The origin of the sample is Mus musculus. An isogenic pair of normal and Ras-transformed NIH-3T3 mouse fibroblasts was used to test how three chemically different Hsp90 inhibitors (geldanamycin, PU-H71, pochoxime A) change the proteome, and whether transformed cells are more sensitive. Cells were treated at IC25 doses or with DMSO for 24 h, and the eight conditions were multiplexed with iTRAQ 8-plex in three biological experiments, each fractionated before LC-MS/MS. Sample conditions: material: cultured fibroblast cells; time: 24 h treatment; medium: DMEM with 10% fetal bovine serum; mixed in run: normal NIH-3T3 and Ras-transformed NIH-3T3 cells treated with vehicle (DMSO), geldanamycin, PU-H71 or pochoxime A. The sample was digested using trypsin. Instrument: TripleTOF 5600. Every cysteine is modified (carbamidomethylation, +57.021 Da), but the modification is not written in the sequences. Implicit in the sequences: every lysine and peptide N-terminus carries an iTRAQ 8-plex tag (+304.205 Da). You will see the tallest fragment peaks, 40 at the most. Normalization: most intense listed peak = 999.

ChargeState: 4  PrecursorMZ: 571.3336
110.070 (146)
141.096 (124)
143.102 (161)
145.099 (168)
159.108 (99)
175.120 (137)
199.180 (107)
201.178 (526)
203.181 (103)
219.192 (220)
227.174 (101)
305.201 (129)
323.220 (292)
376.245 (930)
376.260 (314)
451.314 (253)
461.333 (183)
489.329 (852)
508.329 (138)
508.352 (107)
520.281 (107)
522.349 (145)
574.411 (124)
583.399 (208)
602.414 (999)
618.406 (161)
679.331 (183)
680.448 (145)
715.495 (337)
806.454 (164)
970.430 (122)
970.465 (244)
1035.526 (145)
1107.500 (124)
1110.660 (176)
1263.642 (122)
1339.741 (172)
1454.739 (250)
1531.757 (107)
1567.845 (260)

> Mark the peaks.
451.314 [y(1) +K]; 522.349 [y(2) +A]; 1110.660 [y(7)]; 1454.739 [y(10) +DND]; 376.245 [b(1) +A]; 489.329 [b(2) +I]; 602.414 [b(3) +L]; 715.495 [b(4) +I]; 461.333 [a(2)]; 574.411 [a(3)]; 199.180 [int IL-CO]; 227.174 [int IL]

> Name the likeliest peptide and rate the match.
AILILDNDGDRLFAK
Confidence in the match: high

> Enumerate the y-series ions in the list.
y1, y2, y7 and y10.

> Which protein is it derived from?
Coatomer subunit zeta-1 (Copz1, P61924), residues 15 to 29.

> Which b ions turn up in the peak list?
b1, b2, b3 and b4.